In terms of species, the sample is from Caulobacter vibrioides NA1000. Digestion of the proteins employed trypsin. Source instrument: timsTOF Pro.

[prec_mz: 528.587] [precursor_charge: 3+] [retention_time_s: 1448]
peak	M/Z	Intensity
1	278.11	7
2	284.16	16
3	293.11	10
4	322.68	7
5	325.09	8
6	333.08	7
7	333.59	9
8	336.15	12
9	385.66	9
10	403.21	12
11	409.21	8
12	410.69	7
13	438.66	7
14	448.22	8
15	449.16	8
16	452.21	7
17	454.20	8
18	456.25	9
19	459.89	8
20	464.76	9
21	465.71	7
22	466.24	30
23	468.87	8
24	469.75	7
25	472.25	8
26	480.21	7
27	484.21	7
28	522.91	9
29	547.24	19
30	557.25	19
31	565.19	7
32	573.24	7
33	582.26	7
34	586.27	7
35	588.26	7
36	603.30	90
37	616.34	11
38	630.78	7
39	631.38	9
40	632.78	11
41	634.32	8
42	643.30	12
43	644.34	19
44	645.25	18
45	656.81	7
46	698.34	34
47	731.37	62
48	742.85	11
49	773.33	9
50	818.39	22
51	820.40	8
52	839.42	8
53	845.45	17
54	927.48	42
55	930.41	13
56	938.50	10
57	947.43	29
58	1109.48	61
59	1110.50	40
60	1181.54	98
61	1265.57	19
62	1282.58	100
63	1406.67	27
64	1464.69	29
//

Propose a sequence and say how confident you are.
TSITAYENTHGFSR
Est. probability: 99%

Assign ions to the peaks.
mz,ion
284.16,b3-H2O
403.21,b4
409.21,y3
456.25,b5-H2O
465.71,y8-NH3^2
466.24,y4
522.91,prec-NH3^3
547.24,y9-NH3^2
582.26,y10-H2O^2
586.27,y5-NH3
588.26,b11^2
603.30,y5
632.78,y11-H2O^2
698.34,y12^2
818.39,y7
930.41,y8-NH3
947.43,y8
1110.50,y9
1181.54,y10
1265.57,y11-NH3
1282.58,y11
1464.69,y13-H2O

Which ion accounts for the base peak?
m/z 1282.58 is assigned as y11, that is, the last 11 residues (TAYENTHGFSR), charge 1+.

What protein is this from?
TonB-dependent receptor (CCNA_02048, A0A0H3C9P0), residues 319 to 332.